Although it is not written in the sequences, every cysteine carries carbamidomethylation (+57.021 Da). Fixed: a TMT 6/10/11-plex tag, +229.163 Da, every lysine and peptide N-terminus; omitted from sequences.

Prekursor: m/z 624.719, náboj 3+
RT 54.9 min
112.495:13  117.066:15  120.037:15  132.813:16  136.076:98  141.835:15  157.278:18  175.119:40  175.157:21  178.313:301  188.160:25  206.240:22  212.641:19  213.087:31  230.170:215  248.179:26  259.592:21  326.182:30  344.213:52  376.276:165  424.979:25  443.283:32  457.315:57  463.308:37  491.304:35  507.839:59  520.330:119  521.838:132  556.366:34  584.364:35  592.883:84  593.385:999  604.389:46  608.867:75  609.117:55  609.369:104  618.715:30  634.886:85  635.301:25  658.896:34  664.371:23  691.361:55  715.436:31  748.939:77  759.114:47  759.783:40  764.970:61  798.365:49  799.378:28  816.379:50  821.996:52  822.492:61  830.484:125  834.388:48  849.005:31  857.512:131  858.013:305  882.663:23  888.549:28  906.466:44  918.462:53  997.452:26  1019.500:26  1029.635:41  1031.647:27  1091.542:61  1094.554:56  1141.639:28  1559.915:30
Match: NVIKEPELDK
Estimated confidence: confident, 99%
Modified residues: only the fixed ones
Monoisotopic mass: 1871.1336 Da
From protein: Ribosomal RNA small subunit methyltransferase G (At2g45990, A0A178W200)
Order not fixed by the main ion series: P6-E7
Matched peaks: 230.170: intact tag, 344.213: b1, 376.276: y1, 443.283: b2, 457.315: b4 2+, 491.304: y2, 521.838: b5 2+, 556.366: b3, 584.364: KEP internal, 604.389: y3, 618.715: p-H2O 3+, 634.886: b7 2+, 658.896: y7 2+, 715.436: y8 2+, 748.939: b9 2+, 764.970: y9 2+, 830.484: y5

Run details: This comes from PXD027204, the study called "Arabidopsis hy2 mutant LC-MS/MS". Sample origin: Arabidopsis thaliana. The study asks how the phytochromobilin synthase gene HY2 takes part in the salt stress response of Arabidopsis. Seedlings of wild type (Col-4) and the hy2 mutant were treated with 200 mM NaCl or water (mock) for 5 h. Proteins were compared by TMT6-labelled quantitative proteomics with peptide pre-fractionation. Sample details: strain: Col-4; material: seedlings; genotype: wild type; medium: half-strength Murashige and Skoog, 1% sucrose, agar; fraction: 5. The protein sample was treated with trypsin for digestion. Instrument: Orbitrap Fusion Lumos (fragmentation by HCD).